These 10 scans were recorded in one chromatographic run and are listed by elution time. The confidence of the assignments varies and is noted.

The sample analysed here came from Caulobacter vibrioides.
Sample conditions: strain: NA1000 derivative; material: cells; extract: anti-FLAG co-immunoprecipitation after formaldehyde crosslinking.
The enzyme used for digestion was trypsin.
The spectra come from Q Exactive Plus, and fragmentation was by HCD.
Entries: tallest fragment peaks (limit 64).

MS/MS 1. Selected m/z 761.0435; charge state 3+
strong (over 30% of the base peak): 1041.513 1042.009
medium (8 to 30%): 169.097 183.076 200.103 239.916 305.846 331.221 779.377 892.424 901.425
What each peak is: internal PA 169.10 | b2-NH3 183.08 | b2 200.10 | y2 331.22 | y15(2+) 779.38 | y17-NH3(2+) 892.42 | y20(2+) 1041.51 | y20(2+) M+1 1042.01
Best match: AQPAIQDASQDSAVTPSPADRR [0.60]

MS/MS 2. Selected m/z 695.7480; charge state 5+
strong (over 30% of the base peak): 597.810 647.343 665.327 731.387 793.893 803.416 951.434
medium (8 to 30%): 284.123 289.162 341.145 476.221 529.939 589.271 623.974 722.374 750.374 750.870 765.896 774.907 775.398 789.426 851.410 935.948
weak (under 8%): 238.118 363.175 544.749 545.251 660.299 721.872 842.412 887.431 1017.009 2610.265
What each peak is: internal PAD 284.12 | y3 289.16 | internal GPAD 341.15 | internal AHPG 363.18 | y11(2+) 476.22 | y12(2+) 544.75 | y12(2+) M+1 545.25 | y7 589.27 | b11(2+) 597.81 | y21(3+) 623.97 | b12(2+) 647.34 | y8 660.30 | y15(2+) 665.33 | y16(2+) 721.87 | b14-H2O(2+) 722.37 | b14(2+) 731.39 | y17(2+) 750.37 | y17(2+) M+1 750.87 | b15-H2O(2+) 765.90 | b15(2+) 774.91 | y18(2+) 793.89 | b16(2+) 803.42 | y19-H2O(2+) 842.41 | y19(2+) 851.41 | y11 951.43 | b21(2+) 1017.01
Best match: FHRPLRGSGADVPASGPADSGLGLAHPGHAGAGDGGR [0.90]
Mods: none; Molecular formula: C147H228N52O47; Intensity explained: 91%; Order not shown by the fragments: F1-D11, P13-A14, P17-A18, G23-A25, P27-H29, G31-D34, G35-R37

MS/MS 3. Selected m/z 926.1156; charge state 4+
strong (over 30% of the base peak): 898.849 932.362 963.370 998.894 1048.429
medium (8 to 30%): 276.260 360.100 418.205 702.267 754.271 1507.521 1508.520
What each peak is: y4 418.21 | b6 702.27 | b13(2+) 754.27 | y17(2+) 898.85 | b8 932.36 | y18(2+) 963.37 | y19(2+) 998.89 | y20(2+) 1048.43 | b13 1507.52 | b13 M+1 1508.52
Best match: DERDGETESEDEDVVAEGADEDRGEFGDDDEGGR [0.60]

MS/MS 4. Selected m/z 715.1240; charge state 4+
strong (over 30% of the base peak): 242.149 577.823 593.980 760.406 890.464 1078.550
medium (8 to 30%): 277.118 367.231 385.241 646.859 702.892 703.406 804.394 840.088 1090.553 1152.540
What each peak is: b3 242.15 | y10(2+) 577.82 | y15(3+) 593.98 | y12(2+) 702.89 | y13(2+) 760.41 | y15(2+) 890.46 | b11 1078.55 | y19(2+) 1090.55
Best match: AGLVVTHDIGDPYDIHPANKQEVGRR [0.60]

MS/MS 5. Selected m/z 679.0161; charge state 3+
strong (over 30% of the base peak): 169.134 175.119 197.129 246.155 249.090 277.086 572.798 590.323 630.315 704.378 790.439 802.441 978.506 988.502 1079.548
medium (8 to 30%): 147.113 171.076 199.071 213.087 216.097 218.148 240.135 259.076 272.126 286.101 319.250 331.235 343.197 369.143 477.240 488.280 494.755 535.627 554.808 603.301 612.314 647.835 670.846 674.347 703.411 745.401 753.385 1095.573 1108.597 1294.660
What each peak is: y1 147.11 | b2-H2O 199.07 | y2 218.15 | y3 331.24 | y11(2+) 554.81 | y6 590.32 | y12-H2O(2+) 603.30 | y12(2+) 612.31 | y13(2+) 647.84 | y14(2+) 704.38 | y15-NH3(2+) 745.40 | y7 753.39 | y16(2+) 802.44 | y11 1108.60 | y13 1294.66
Best match: ESNTPVIADGGIKYSGDLAK [0.99]
Mods: none; Molecular formula: C88H143N23O32; Intensity explained: 29%; Order not shown by the fragments: E1-T4, P5-V6, G10-K13, S15-D17
Likely interfering peptide: M[+15.9949]ETGMSLLNSTR, 2+, precursor 678.32. Ions: y1 175.12 | b2 277.09 | y4 477.24 | y6 703.41 | y7 790.44 | y9 978.51 | y10 1079.55

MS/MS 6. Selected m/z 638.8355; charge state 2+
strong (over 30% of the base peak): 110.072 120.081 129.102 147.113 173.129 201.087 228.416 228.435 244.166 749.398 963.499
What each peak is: y1-H2O 129.10 | y1 147.11 | b2 201.09 | y7 749.40 | y9 963.50
Best match: EALDVSESVLSK [0.90]
Mods: none; Molecular formula: C54H93N13O22; Intensity explained: 40%; Order not shown by the fragments: E1-A2, D4-V5, S6-S11

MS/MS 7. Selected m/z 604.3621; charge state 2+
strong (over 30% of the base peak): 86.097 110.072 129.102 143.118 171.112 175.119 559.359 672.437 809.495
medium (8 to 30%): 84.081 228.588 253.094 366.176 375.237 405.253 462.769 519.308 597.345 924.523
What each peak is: imm L/I 86.10 | imm H 110.07 | a2 143.12 | b2 171.11 | y1 175.12 | internal DH 253.09 | internal IDH 366.18 | y3 375.24 | y7(2+) 405.25 | y8(2+) 462.77 | y9(2+) 519.31 | y5 559.36 | y6 672.44 | y7 809.50 | y8 924.52
Best match: AVIDHLALTVR [0.99]
Mods: none; Molecular formula: C54H94N16O15; Intensity explained: 88%; Order not shown by the fragments: A1-V2, A7-L8, T9-V10

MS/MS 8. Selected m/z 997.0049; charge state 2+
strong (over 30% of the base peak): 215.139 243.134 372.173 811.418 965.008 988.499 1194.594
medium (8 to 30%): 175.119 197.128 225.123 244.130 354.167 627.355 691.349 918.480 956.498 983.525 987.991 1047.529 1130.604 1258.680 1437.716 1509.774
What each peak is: y1 175.12 | a2 215.14 | b2-H2O 225.12 | b2 243.13 | internal DK 244.13 | b3-H2O 354.17 | b3 372.17 | y6-CH4SO 627.36 | y6 691.35 | y14(2+) 811.42 | y8 918.48 | precursor-CH4SO(2+) 965.01 | y9-CH4SO 983.53 | precursor-H2O(2+) 987.99 | precursor-NH3(2+) 988.50 | y9 1047.53 | y10 1194.59 | y12 1437.72
Best match: EIELADKFENLGAQM[+15.9949]IR [0.99]
Mods: oxidation on M15; Molecular formula: C86H141N23O29S; Intensity explained: 86%; Order not shown by the fragments: E1-I2, L4-A5, D6-K7, N10-L11, G12-I16

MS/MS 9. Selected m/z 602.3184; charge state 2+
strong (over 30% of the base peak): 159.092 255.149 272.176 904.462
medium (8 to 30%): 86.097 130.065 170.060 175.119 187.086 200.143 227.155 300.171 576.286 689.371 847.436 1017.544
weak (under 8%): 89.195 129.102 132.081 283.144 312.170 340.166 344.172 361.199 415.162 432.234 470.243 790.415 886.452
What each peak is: imm L/I 86.10 | imm W 159.09 | y1 175.12 | a2 272.18 | b2 300.17 | y2-NH3 344.17 | y2 361.20 | y4 576.29 | y5 689.37 | y6 790.42 | y7 847.44 | y8-H2O 886.45 | y8 904.46 | y9 1017.54
Best match: WLGGTLTNWR [0.99]
Mods: none; Molecular formula: C56H82N16O14; Intensity explained: 67%; Order not shown by the fragments: T7-N8

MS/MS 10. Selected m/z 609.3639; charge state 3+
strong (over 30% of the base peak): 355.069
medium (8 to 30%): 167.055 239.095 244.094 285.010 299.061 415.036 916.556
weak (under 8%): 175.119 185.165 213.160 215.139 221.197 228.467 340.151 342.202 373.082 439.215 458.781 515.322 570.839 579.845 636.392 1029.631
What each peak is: y1 175.12 | b2 244.09 | b3-NH3 340.15 | internal VLE 342.20 | b4-NH3 439.22 | y8(2+) 458.78 | y9(2+) 515.32 | y10-H2O(2+) 570.84 | y10(2+) 579.85 | y11(2+) 636.39 | y8 916.56 | y9 1029.63
Best match: QDIVVLELGTLQTLKR [0.90]
Mods: none; Molecular formula: C81H144N22O25; Intensity explained: 31%; Order not shown by the fragments: Q1-D2, I3-V5, G9-K15